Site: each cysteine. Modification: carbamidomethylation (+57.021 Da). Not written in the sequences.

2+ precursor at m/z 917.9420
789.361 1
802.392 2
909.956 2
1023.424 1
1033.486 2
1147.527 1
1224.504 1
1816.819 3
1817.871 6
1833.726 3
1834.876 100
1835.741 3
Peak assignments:
m/z 1834.876: precursor
m/z 802.392: b(7)
m/z 1033.486: y(9)
m/z 789.361: y(7)
m/z 1147.527: y(10)
Suggested sequence: KTEISENPFGNNNNTR, probability 60% / other, probability 40%

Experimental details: Species of origin: Chryseobacterium nematophagum. Experimental condition: material: culture supernatant (secreted proteins); genotype: wild type; time: overnight culture; extract: TCA precipitation. Digestion: trypsin. The measurements were made on timsTOF HT.